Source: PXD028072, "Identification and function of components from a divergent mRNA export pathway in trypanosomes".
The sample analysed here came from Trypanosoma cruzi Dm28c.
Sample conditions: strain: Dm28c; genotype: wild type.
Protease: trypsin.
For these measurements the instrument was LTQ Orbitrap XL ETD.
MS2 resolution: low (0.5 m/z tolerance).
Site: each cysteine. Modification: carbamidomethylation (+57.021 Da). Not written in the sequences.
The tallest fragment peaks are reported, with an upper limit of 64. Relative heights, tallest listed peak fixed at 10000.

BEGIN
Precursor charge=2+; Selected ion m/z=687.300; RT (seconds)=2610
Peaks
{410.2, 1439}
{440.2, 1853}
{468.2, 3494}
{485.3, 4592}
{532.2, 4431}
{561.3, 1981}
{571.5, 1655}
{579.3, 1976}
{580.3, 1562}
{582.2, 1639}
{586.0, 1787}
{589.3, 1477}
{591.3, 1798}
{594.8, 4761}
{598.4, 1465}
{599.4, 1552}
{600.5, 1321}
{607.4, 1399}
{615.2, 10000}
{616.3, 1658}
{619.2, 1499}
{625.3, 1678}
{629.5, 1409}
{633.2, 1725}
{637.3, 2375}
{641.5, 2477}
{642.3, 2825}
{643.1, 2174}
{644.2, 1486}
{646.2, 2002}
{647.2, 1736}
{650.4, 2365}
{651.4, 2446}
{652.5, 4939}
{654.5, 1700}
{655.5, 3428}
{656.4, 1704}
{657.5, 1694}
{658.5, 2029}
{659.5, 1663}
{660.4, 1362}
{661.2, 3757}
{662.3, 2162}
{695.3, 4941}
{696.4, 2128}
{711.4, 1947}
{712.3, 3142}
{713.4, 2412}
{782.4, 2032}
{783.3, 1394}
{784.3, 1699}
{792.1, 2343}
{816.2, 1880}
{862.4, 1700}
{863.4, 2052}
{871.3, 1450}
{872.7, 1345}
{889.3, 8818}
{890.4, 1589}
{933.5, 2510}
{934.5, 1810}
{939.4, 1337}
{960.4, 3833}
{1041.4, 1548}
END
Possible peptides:
#1 AVENAPLPM[+15.9949]GDDE (very likely)
Modifications: oxidation on M9
Theoretical neutral mass: 1372.5817 Da
Intensity explained: 22%
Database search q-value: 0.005
Protein's organism: Trypanosoma cruzi
Annotated peaks: 582.2 (y_5), 889.3 (y_8), 960.4 (y_9), 485.3 (b_5), 695.3 (b_7), 939.4 (b_9), 871.3 (y_8-H2O), 468.2 (b_5-NH3), 696.4 (b_7 isotope), 890.4 (y_8 isotope)